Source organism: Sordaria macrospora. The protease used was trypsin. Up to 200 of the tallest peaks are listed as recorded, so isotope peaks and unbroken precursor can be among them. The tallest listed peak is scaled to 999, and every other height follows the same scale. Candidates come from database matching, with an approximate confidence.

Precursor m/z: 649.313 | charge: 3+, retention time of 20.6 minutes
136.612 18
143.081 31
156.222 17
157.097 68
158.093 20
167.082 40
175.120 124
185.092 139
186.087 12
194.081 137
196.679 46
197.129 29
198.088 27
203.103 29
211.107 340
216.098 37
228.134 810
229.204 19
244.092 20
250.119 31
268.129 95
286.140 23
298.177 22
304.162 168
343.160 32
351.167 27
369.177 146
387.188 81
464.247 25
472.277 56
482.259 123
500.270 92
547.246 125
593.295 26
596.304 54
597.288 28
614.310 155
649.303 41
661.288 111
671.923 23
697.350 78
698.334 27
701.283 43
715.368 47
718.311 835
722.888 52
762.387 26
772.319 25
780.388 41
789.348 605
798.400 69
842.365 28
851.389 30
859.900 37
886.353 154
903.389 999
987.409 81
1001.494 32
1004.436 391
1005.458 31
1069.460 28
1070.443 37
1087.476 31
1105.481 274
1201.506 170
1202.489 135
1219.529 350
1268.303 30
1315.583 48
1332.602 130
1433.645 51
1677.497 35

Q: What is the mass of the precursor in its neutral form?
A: The expression (m/z − 1.00728) × 3 evaluates to 1944.917 Da.

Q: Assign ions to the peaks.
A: internal PS-CO (157.097), y1-NH3 (158.093), internal PS-H2O (167.082), y1 (175.120), internal PS (185.092), internal NA (186.087), internal NT-H2O (198.088), internal TT (203.103), b2-NH3 (211.107), internal NT (216.098), b2 (228.134), internal NE (244.092), internal PST-H2O (268.129), internal PST (286.140), y2 (304.162), internal PSTT (387.188), internal PSTTL (500.270), y4 (547.246), b6-H2O (596.304), b6-NH3 (597.288), b6 (614.310), y5 (661.288), y6-NH3 (701.283), y6 (718.311), y7-NH3 (772.319), y7 (789.348), y16-NH3++ (851.389), y16++ (859.900), y8 (903.389), y9-NH3 (987.409), y9 (1004.436), y10-H2O (1087.476), y10 (1105.481), y11-H2O (1201.506), y11-NH3 (1202.489), y11 (1219.529), y12-NH3 (1315.583), y12 (1332.602), y13 (1433.645)

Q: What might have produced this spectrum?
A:
* VQPSTTLNTTNAGNNEER	high, 99%

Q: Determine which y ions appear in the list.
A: y1, y2, y4, y5, y6, y7, y8, y9, y10, y11, y12, y13 and y16.